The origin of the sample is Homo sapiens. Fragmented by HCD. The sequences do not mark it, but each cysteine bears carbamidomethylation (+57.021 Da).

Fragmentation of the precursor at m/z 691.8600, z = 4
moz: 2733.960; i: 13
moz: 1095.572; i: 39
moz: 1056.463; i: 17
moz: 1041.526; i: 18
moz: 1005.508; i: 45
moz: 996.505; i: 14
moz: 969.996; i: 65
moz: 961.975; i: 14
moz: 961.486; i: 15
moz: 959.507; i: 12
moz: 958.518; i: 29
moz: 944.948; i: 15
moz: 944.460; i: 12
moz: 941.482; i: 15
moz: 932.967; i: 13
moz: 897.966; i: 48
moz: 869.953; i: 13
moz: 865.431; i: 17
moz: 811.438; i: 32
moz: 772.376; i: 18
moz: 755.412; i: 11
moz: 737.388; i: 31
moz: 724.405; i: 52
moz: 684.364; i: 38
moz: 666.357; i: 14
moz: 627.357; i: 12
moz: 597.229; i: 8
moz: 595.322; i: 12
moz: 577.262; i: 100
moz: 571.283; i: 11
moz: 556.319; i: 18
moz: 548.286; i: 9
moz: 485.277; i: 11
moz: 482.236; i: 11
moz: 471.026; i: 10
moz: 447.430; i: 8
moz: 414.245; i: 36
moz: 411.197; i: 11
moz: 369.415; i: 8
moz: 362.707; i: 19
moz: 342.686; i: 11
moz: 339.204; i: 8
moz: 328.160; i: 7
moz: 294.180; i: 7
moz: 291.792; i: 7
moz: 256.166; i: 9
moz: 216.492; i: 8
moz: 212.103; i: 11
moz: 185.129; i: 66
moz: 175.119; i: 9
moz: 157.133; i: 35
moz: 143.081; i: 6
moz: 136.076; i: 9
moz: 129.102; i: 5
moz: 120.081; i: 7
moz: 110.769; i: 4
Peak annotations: 175.119: y1 +R, 414.245: y4 +PAA, 556.319: y6 +AA, 627.357: y7 +A, 724.405: y8 +P, 362.707: y8^2, 811.438: y9 +S, 958.518: y10 +F, 1095.572: y11 +H, 548.286: y11^2, 897.966: y18^2, 941.482: y19^2 +S, 969.996: y20^2 +G, 1005.508: y21^2 +A, 185.129: b2 +IA, 485.277: b6, 684.364: b9 +GAA, 755.412: b10 +A, 932.967: y19-17^2, 961.486: y20-17^2, 996.505: y21-18^2, 339.204: b4-18, 595.322: b8-18, 666.357: b9-18, 737.388: b10-18, 157.133: a2, 143.081: int(AA), 120.081: F immonium
Interpretation: IATAGAGAAAAGSGSNSQLLHFSPAAAPAAR
ID confidence: 98%
Monoisotopic mass: 2763.4052 Da
Explained intensity: 64%
Backbone bonds with an ion: 15 of 30
From protein: Protein Daple (CCDC88C, Q9P219)
Protein's organism: Homo sapiens
Precursor neutral mass: 2763.411 Da
Residues the ladder does not order: I1-A2, T3-A6, G7-A9, G14-L20, P28-A30